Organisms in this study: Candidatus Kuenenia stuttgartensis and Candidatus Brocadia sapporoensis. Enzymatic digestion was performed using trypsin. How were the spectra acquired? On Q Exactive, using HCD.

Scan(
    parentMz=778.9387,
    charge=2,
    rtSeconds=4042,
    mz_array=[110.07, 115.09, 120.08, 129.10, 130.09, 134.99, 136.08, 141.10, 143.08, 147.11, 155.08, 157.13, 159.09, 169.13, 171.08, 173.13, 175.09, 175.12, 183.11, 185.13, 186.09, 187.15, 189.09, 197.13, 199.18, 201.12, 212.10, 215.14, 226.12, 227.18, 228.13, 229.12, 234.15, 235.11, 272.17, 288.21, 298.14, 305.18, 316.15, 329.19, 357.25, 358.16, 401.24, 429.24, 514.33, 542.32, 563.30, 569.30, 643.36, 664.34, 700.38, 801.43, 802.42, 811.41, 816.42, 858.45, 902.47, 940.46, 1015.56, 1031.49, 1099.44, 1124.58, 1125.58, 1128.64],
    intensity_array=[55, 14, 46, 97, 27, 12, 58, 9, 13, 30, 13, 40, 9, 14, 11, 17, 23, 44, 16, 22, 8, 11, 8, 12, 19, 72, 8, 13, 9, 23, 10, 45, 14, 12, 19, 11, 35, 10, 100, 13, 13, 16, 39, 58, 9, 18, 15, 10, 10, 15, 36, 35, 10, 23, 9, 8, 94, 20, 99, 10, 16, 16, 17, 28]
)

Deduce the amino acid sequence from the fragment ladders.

The precursor sits at m/z 778.9387 with charge 2+, so the neutral mass is 1555.863 Da.

With water plus a proton (19.018) as the starting point, the y ladder from the C-terminus reads:
y1 175.12: +156.10 = R
y2 272.17: +97.05 = P
y3 329.19: +57.02 = G
y? 643.36: +314.17 = a gap (could be K + W, in either order)
y? 700.38: +57.02 = G
y? 801.43: +101.05 = T
y? 902.47: +101.04 = T
y? 1015.56: +113.09 = L/I
y? 1128.64: +113.08 = L/I
Intact peptide (MH+) less the final y ion: 428.23 = unidentified residues

b ions: N-terminus first, starting mass one proton (1.007):
b2 201.12: +200.11 = a gap (could be L/I + S, or T + V, in either order)
b3 316.15: +115.03 = D
b4 429.24: +113.09 = L/I
b5 542.32: +113.08 = L/I

Result: [gap 200.11]DLLLTTG[gap 314.17]GPR, incomplete where a mass is shown. L stands for leucine or isoleucine, which have the same mass.

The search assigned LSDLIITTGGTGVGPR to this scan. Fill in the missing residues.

200.11 Da is LS, whose residues add up to 200.116.
314.17 Da is GTGV, whose residues add up to 314.159.
Total: 1555.857 Da calculated, 1555.863 Da from the precursor.

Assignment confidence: secure
Annotated peaks: 175.12 is y1 +R; 272.17 is y2 +P; 329.19 is y3 +G; 643.36 is y7; 700.38 is y8 +G; 801.43 is y9 +T; 902.47 is y10 +T; 1015.56 is y11 +I; 1128.64 is y12 +I; 201.12 is b2 +LS; 316.15 is b3 +D; 429.24 is b4 +L; 542.32 is b5 +I; 183.11 is b2-H2O; 298.14 is b3-H2O; 173.13 is a2; 401.24 is a4; 514.33 is a5; 155.08 is internal GP; 187.15 is internal IT-CO; 197.13 is internal IT-H2O; 199.18 is internal LI-CO; 215.14 is internal IT; 227.18 is internal LI; 229.12 is internal DL